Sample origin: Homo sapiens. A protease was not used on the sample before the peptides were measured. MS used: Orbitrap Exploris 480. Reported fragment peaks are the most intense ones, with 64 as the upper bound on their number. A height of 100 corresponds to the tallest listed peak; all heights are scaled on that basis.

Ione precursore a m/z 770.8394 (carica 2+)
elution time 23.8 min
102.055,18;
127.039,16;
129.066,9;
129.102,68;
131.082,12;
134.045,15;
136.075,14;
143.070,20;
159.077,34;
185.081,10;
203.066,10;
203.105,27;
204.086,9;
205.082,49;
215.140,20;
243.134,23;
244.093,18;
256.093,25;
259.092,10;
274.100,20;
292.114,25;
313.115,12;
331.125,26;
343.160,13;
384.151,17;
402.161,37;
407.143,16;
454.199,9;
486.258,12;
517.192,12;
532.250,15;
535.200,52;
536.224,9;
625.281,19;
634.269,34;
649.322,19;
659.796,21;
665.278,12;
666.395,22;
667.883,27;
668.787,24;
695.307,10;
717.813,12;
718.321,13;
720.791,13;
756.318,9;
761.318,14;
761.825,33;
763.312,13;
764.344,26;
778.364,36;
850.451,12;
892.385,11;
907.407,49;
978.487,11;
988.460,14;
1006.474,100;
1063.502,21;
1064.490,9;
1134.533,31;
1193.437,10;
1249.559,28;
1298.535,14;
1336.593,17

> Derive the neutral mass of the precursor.
It comes to 1539.664 Da, via (m/z − 1.00728) × 2.

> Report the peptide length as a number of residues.
14 residues in total.

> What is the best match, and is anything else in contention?
LEKDYEEVGADSAD (confidence 99%)

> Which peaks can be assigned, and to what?
102.06 -> immonium E, 129.07 -> internal GA, 131.08 -> internal SA-CO, 134.05 -> y1, 136.08 -> immonium Y, 159.08 -> internal SA, 203.07 -> internal DS, 205.08 -> y2, 215.14 -> a2, 243.13 -> b2, 244.09 -> internal GAD, 259.09 -> internal EE, 292.11 -> y3, 331.13 -> internal GADS, 343.16 -> internal VGAD, 407.14 -> y4, 486.26 -> b4, 517.19 -> y6-H2O, 532.25 -> b9 2+, 535.20 -> y6, 625.28 -> b11 2+, 634.27 -> y7, 649.32 -> b5, 659.80 -> b12-H2O 2+, 695.31 -> b13-H2O 2+, 761.83 -> p-H2O 2+, 763.31 -> y8, 778.36 -> b6, 907.41 -> b7, 988.46 -> b8-H2O, 1006.47 -> b8, 1063.50 -> b9, 1134.53 -> b10, 1249.56 -> b11, 1298.54 -> y12, 1336.59 -> b12